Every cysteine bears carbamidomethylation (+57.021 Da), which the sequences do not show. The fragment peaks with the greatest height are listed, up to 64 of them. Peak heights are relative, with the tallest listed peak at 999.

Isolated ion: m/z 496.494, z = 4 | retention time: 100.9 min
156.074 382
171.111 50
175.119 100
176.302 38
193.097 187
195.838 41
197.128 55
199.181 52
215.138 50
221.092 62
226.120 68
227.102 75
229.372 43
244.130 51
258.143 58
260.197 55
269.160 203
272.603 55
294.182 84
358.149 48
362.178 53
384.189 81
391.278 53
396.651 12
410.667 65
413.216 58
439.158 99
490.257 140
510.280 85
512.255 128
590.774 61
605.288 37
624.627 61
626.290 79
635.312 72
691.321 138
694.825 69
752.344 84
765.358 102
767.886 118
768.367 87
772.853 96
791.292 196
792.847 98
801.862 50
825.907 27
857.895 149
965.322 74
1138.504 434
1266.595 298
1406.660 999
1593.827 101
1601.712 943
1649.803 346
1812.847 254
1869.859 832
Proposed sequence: LGYDKPELALQSVFDIH, carrying a calcium ion in place of two protons (+37.947 Da) at an undetermined site
Estimated probability: 0.90
Could also be: none close
Source protein: Cytochrome c oxidase subunit 5A, mitochondrial (g.8202, A0A1B6EWA9); Location: 136-152
Peaks accounted for: {"156.074": "y_1 +H", "269.160": "y_2 +I", "384.189": "y_3 +D", "1406.660": "y_12", "767.886": "y_13²⁺ +K", "512.255": "y_13³⁺", "1649.803": "y_14 +D", "1812.847": "y_15 +Y", "1869.859": "y_16 +G", "171.111": "b_2 +LG", "1266.595": "b_11", "857.895": "b_15²⁺", "694.825": "y_12-H2O²⁺", "193.097": "internal GY-CO", "221.092": "internal GY", "244.130": "internal DK"}

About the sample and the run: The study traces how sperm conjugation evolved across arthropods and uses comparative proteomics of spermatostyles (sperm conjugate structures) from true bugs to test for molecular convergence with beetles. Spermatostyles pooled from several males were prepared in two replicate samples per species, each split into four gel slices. Conditions of this sample: organism: Cuerna striata; material: spermatostyles (pooled from several males); extract: SDS-PAGE gel slice, in-gel tryptic digest; fraction: gel slice 4. Enzyme: trypsin. Instrument: Orbitrap Fusion Lumos.